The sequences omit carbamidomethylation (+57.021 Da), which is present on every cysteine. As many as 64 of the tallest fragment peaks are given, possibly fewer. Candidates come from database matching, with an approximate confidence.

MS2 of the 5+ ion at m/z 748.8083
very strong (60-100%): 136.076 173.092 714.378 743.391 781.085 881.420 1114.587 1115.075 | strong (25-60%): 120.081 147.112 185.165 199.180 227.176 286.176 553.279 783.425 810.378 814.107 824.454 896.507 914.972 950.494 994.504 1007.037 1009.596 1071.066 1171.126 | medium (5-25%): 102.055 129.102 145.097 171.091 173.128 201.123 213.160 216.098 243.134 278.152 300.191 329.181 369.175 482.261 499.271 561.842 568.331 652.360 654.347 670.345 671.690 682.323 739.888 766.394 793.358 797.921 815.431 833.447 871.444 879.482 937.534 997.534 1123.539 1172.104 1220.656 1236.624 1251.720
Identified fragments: 743.391 = y22 3+, 781.085 = y23 3+, 1114.587 = y22 2+, 173.092 = b2, 136.076 = immonium Y, 881.420 = y8-NH3, 714.378 = y21 3+, 950.494 = y18 2+, 814.107 = y24 3+, 1171.126 = y23 2+, 914.972 = y17 2+, 1071.066 = y21 2+, 824.454 = b9, 286.176 = b3, 185.165 = int. LV-CO, 147.112 = y1, 1007.037 = y19 2+, 568.331 = y5, 201.123 = int. SL, 145.097 = a2, 833.447 = y16 2+, 243.134 = int. EL, 671.690 = y19 3+, 213.160 = int. LV, 129.102 = y1-H2O, 654.347 = b7, 173.128 = int. SL-CO, 937.534 = b10, 369.175 = int. PAAE, 216.098 = int. SQ, 482.261 = int. PAAEL, 300.191 = int. SLV, 329.181 = int. LSGA, 1220.656 = y24 2+, 102.055 = immonium E, 797.921 = y15 2+
Best match: TALPAAELGLYSLVLSGALAYAGRGLLEASQDGAHRK - highly likely
Molecular formula: C166H271N47O51; Precursor mass error: -0.2 ppm; Share of listed intensity explained: 65%; Stretches of unproven order: T1-A2, P4-E7, L8-G9, Y11-L13, G17-A18, G23-D32, G33-R36
Likely co-fragmented peptide: LILNEAELLLELAQEFQMK (3+), giving 227.176 = b2, 278.152 = y2, 553.279 = y4, 682.323 = y5, 783.425 = b7, 810.378 = y6, 896.507 = b8, 994.504 = y8, 1009.596 = b9, 1123.539 = y9, 1236.624 = y10, 1251.720 = b11

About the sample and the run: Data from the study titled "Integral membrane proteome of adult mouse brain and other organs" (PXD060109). The sample under study is from Mus musculus. Sample details: genotype: wild type; material: skeletal muscle; extract: integral membrane fraction (carbonate-extracted); time: adult. Protease: trypsin.